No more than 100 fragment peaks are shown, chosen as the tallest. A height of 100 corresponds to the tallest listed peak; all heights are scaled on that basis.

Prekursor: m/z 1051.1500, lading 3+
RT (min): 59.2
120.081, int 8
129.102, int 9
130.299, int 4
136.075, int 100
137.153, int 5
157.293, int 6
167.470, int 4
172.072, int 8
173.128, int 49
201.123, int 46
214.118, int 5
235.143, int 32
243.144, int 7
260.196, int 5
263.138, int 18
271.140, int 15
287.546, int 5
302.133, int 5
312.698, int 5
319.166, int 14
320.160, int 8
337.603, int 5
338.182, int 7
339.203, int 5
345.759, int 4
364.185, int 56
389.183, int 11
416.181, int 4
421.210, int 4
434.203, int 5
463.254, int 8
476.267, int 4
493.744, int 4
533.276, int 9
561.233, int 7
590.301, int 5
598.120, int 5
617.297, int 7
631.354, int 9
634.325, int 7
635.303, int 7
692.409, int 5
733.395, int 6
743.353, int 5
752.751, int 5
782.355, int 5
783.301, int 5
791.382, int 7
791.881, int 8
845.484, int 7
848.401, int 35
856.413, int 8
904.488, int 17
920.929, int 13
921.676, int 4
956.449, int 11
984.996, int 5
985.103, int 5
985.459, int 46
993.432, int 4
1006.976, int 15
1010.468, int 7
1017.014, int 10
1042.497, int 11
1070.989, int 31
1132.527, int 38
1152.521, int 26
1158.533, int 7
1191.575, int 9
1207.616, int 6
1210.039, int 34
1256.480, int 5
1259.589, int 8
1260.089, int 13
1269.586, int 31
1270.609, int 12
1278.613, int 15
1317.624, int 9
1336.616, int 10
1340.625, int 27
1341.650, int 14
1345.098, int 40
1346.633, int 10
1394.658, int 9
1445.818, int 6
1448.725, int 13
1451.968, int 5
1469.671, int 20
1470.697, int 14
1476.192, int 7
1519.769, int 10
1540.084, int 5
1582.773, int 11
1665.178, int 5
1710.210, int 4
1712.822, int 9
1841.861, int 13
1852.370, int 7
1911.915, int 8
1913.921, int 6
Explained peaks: 631.354 y6; 791.382 y7 +C(+57.02); 985.459 y9 +HG; 1132.527 y10 +F; 1269.586 y11 +H; 635.303 y11(2+); 1340.625 y12 +A; 1469.671 y13 +E; 1582.773 y14 +L; 791.881 y14(2+); 856.413 y15(2+) +E; 920.929 y16(2+) +E; 1911.915 y17 +A; 956.449 y17(2+); 1006.976 y18(2+) +T; 1042.497 y19(2+) +A; 1070.989 y20(2+) +G; 1210.039 y22(2+) +DY; 1259.589 y23(2+) +V; 1345.098 y25(2+) +GN; 1394.658 y26(2+) +V; 1476.192 y27(2+) +Y; 201.123 b2 +SI; 364.185 b3 +Y; 463.254 b4 +V; 634.325 b6 +GN; 733.395 b7 +V; 848.401 b8 +D; 1010.468 b19(2+); 1152.521 b21(2+) +FH; 1336.616 y25-NH3(2+); 617.297 b6-NH3; 173.128 a2; 172.072 int(GN); 214.118 int(NV); 235.143 int(YV-CO); 263.138 int(YV); 271.140 int(VGN); 302.133 int(TAE); 320.160 int(YVG); 434.203 int(YVGN); 120.081 imm F; 136.075 imm Y; 1260.089 y23(2+) M+1
Assignment: SIYVGNVDYGATAEELEAHFHGC(+57.02)GSVNRV (prob. 90%)
Modified residues: carbamidomethylation on C23
Calculated mass: 3150.4465 Da
Precursor error: -5.8 ppm
Bond coverage: 21 of 28
Stretches of unproven order: S1-I2, G5-N6, G24-V29

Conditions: The biological material was derived from Homo sapiens. Experimental condition: clinical group: histologically normal; time: adult; material: monocytes; extract: basic reversed-phase peptide fractionation; method: basic reversed-phase fractionation, LTQ Orbitrap Elite; fraction: 13. Fragmentation | HCD.